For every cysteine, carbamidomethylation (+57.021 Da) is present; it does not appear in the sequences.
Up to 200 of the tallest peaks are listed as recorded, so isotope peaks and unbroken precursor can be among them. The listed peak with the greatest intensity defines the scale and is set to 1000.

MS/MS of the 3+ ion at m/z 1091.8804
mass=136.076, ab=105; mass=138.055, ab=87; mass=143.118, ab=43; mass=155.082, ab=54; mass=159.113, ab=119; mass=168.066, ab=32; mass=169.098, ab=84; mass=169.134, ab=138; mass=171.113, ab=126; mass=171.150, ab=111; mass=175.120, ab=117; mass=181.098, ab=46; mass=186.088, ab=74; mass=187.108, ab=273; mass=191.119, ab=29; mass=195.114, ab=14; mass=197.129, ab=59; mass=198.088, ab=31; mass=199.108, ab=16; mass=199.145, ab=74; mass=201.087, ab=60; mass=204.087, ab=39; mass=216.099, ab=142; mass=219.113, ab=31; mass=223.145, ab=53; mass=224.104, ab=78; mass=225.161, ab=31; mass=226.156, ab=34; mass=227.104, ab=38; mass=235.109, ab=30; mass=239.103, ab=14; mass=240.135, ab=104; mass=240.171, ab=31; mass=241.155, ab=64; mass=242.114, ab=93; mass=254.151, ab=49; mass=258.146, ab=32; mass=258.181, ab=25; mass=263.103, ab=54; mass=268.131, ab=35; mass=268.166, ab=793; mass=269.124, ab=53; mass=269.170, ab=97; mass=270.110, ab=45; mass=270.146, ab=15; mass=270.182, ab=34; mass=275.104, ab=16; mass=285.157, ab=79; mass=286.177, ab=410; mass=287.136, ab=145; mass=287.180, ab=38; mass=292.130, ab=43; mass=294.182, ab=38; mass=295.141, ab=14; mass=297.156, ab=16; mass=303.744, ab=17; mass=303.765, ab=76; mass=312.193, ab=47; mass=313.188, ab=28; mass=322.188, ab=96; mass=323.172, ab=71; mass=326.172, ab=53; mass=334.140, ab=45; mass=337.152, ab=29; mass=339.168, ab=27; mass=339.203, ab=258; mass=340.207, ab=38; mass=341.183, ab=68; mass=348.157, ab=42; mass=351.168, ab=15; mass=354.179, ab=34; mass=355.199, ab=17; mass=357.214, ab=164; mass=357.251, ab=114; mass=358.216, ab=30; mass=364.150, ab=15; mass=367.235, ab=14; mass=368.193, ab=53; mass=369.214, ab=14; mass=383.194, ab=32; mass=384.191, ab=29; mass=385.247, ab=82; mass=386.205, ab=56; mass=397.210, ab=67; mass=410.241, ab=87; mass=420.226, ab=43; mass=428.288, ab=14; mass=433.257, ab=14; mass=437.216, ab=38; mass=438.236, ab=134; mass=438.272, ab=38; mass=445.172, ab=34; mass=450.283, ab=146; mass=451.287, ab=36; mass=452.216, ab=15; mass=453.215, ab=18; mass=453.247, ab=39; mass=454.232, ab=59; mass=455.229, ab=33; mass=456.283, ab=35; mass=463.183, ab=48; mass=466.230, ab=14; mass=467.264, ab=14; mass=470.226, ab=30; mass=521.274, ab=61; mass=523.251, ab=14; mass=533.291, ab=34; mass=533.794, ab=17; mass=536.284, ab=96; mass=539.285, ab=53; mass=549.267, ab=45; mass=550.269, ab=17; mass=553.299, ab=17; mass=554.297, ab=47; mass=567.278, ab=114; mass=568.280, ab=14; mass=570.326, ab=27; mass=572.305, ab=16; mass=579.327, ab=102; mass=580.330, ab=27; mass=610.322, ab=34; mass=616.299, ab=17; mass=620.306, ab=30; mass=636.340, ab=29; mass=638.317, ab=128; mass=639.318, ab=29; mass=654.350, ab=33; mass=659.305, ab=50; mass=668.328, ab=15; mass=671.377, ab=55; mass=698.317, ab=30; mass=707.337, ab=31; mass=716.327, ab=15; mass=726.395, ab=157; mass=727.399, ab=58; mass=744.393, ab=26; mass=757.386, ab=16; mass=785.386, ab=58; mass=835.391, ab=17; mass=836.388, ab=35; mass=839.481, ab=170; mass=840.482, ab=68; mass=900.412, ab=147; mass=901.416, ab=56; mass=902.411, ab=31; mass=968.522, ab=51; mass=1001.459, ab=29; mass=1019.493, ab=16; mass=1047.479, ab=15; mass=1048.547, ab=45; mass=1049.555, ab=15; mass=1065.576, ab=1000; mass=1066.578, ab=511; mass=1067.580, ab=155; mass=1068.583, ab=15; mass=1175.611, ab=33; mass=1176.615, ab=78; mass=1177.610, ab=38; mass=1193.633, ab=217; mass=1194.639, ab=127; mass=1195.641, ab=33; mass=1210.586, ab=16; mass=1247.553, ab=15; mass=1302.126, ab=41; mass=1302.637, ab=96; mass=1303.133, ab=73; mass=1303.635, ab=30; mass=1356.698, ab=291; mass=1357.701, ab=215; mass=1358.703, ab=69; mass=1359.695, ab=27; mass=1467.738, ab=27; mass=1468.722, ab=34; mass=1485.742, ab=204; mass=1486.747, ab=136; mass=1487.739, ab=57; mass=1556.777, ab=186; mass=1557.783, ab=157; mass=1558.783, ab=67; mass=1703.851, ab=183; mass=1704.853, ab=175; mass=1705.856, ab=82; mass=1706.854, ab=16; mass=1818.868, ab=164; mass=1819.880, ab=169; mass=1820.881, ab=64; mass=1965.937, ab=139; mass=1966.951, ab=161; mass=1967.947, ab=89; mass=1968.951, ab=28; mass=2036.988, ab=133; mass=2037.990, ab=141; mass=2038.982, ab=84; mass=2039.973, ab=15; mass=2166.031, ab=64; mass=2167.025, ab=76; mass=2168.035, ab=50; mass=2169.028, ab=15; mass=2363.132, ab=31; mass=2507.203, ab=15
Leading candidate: VSVVANTPSGPVEAFDFAEYQPELFEKFR
Confidence: near certain
Could also be: none found
PTMs: none | Precursor mass error: +5.0 ppm | Explained intensity: 81% | Cleavages seen: 23 of 28 | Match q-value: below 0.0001 | Protein's organism: Equus caballus | Neutral mass: 3272.619 Da | Order not fixed by the main ion series: V1-S2, P8-V12
Peak assignments: 136.076: imm. Y, 143.118: internal VA-CO, 155.082: internal GP, 159.113: a2, 169.098: b2-H2O, 169.134: internal PV-CO, 171.113: internal VA, 171.150: internal VV-CO, 175.120: y1, 181.098: internal TP-H2O, 186.088: internal AN, 187.108: b2, 191.119: internal AF-CO, 197.129: internal PV, 198.088: internal NT-H2O, 199.108: internal TP, 199.145: internal VV, 201.087: internal EA, 216.099: internal NT, 219.113: internal AF, 224.104: internal PSG-H2O, 227.104: internal PE, 235.109: internal FD-CO, 240.135: internal EK-H2O, 242.114: internal PSG, 254.151: internal GPV, 258.146: internal EK, 258.181: a3, 263.103: internal FD, 268.166: b3-H2O, 269.124: internal ANT-H2O, 269.170: b3-H2O isotope, 270.182: internal VVA, 285.157: internal VAN, 286.177: b3, 287.136: internal ANT, 287.180: b3 isotope, 292.130: internal YQ, 322.188: y2, 326.172: internal PVE, 334.140: internal AFD, 339.168: internal PSGP, 341.183: internal SGPV, 348.157: internal EAF, 357.214: internal SVVA, 357.251: a4, 358.216: internal SVVA isotope, 364.150: internal AEY, 367.235: b4-H2O, 383.194: internal GPVE, 384.191: internal ANTP, 385.247: b4, 386.205: internal VANT, 397.210: internal PVEA, 428.288: a5, 433.257: y3-NH3, 438.236: internal PSGPV, 438.272: b5-H2O, 450.283: y3, 451.287: y3 isotope, 456.283: b5, 463.183: internal EAFD, 533.291: y8^2+, 533.794: y8^2+ isotope, 553.299: b6-NH3, 567.278: internal PSGPVE, 568.280: internal PSGPVE isotope, 570.326: b6, 579.327: y4, 580.330: y4 isotope, 616.299: internal PELFE, 654.350: b7-NH3, 659.305: internal PVEAFD, 671.377: b7, 726.395: y5, 727.399: y5 isotope, 744.393: internal PELFEK, 839.481: y6, 840.482: y6 isotope, 968.522: y7, 1048.547: y8-NH3, 1049.555: y8-NH3 isotope, 1065.576: y8, 1066.578: y8 isotope, 1067.580: y8 2nd isotope, 1068.583: y8 3rd isotope, 1176.615: y9-NH3, 1177.610: y9-NH3 isotope, 1193.633: y9, 1194.639: y9 isotope, 1195.641: y9 2nd isotope, 1302.126: y22^2+, 1302.637: y22^2+ isotope, 1303.133: y22^2+ 2nd isotope, 1303.635: y22^2+ 3rd isotope, 1356.698: y10, 1357.701: y10 isotope, 1358.703: y10 2nd isotope, 1359.695: y10 3rd isotope, 1467.738: y11-H2O, 1468.722: y11-NH3, 1485.742: y11, 1486.747: y11 isotope, 1487.739: y11 2nd isotope, 1556.777: y12, 1557.783: y12 isotope, 1558.783: y12 2nd isotope, 1703.851: y13, 1704.853: y13 isotope, 1705.856: y13 2nd isotope, 1706.854: y13 3rd isotope, 1818.868: y14, 1819.880: y14 isotope, 1820.881: y14 2nd isotope, 1965.937: y15, 1966.951: y15 isotope, 1967.947: y15 2nd isotope, 1968.951: y15 3rd isotope, 2036.988: y16, 2037.990: y16 isotope, 2038.982: y16 2nd isotope, 2039.973: y16 3rd isotope, 2166.031: y17, 2167.025: y17 isotope, 2168.035: y17 2nd isotope, 2169.028: y17 3rd isotope

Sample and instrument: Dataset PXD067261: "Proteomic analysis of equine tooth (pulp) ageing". The sample was sourced from Equus caballus. Recorded for this sample: material: dental pulp of cheek tooth; extract: guanidine hydrochloride extract. The peptides come from proteins digested with trypsin. Instrument for these spectra: Q Exactive HF.